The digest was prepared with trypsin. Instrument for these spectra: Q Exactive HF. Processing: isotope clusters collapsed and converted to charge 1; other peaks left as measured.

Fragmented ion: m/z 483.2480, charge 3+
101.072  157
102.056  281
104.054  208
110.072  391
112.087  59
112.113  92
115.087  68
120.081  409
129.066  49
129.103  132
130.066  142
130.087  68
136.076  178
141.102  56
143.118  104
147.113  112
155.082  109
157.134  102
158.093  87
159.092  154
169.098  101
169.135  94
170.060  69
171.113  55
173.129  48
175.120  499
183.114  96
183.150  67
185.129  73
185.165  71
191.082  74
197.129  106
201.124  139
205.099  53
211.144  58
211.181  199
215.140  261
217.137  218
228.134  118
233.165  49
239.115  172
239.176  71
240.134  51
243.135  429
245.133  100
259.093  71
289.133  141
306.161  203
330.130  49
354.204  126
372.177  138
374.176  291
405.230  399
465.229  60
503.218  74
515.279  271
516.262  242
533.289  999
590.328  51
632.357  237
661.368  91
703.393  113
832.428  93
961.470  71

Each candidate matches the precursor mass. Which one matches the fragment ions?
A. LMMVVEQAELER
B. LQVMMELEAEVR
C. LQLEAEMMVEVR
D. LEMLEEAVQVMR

D

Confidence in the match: 99%
Marked peaks: 101.072 immonium Q; 102.056 immonium E; 104.054 immonium M; 112.087 immonium R-NH3; 143.118 internal-AV-CO; 158.093 y1-NH3; 171.113 internal-AV; 175.120 y1; 215.140 a2; 217.137 internal-ML-CO; 228.134 internal-VQ; 243.135 b2; 245.133 internal-ML; 259.093 internal-EE; 289.133 y2-NH3; 306.161 y2; 330.130 internal-EEA; 372.177 internal-LEE; 374.176 b3; 405.230 y3; 503.218 internal-EMLE; 515.279 y4-H2O; 516.262 y4-NH3; 533.289 y4; 632.357 y5; 703.393 y6